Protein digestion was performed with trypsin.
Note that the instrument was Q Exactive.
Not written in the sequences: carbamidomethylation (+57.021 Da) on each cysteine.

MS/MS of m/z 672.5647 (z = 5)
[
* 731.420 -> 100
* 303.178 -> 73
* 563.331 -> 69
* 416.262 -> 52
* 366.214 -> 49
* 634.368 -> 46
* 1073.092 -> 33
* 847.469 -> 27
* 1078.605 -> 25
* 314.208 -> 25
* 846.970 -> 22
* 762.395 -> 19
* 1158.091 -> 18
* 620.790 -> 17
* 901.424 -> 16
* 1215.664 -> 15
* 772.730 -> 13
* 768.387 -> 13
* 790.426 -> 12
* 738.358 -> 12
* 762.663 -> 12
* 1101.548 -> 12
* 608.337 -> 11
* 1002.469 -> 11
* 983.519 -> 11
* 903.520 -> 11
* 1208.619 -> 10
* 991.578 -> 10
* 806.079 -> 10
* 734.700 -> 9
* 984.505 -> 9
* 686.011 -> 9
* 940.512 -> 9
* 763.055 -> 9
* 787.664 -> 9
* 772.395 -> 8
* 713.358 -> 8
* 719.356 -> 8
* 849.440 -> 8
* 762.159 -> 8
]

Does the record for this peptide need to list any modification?
The answer is no.

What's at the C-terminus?
R, that is, arginine.

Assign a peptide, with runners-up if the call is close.
VLTPEFVQHYPNQIINIHHSFLPAFIGAR
ID confidence: 99%

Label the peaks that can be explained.
- y3, 303.178
- b3, 314.208
- y7++, 366.214
- y4, 416.262
- y5, 563.331
- y11++, 608.337
- y6, 634.368
- b12++, 713.358
- y7, 731.420
- PEFVQH internal, 738.358
- b13-H2O++, 768.387
- y14++, 790.426
- y15++, 846.970
- y15++ iso1, 847.469
- y16++, 903.520
- y25+++, 983.519
- y9, 991.578
- y19++, 1073.092
- y10, 1078.605
- y11, 1215.664

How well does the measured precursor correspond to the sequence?
Error +2.9 ppm vs. calculated m/z 672.5628.

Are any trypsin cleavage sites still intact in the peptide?
Missed cleavages: none.

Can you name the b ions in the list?
b3 and b12.